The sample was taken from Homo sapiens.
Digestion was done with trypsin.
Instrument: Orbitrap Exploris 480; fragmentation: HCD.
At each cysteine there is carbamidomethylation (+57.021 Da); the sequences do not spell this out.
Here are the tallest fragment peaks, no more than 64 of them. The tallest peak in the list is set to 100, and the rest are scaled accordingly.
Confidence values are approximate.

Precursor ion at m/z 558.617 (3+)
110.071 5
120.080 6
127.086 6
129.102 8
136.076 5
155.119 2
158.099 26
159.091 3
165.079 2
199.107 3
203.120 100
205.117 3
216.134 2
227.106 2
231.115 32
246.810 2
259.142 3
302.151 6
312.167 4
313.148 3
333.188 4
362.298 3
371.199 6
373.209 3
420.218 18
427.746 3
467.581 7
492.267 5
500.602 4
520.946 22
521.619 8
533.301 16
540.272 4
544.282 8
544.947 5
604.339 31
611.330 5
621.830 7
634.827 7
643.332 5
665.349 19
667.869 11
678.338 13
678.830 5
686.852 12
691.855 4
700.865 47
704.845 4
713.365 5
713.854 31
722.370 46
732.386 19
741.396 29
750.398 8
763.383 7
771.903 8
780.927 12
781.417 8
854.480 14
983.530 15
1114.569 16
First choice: MVASK[+43.0058]MELHALSTGR 0.90
Modifications: carbamylation on K5
Bond coverage: 12 of 14
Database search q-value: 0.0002
Protein: Proteasome subunit beta type-10 (PSMB10, P40306)
Protein positions: 97-111
Precursor neutral mass: 1672.829 Da
Order taken from the database: T13-R15
Matched peaks:
* 203.120 = a2
* 722.370 = y13++
* 231.115 = b2
* 604.339 = y6
* 713.854 = y13-NH3++
* 741.396 = y7
* 420.218 = y4
* 1114.569 = y10
* 533.301 = y5
* 983.530 = y9
* 854.480 = y8
* 678.338 = y12-NH3++
* 686.852 = y12++
* 771.903 = y14++
* 763.383 = y14-NH3++
* 634.827 = y11-NH3++
* 371.199 = y7++
* 302.151 = b3
* 110.071 = H immonium
* 713.365 = y13-H2O++
* 643.332 = y11++
* 492.267 = y9++
* 333.188 = y3
* 373.209 = ALST internal
* 427.746 = y8++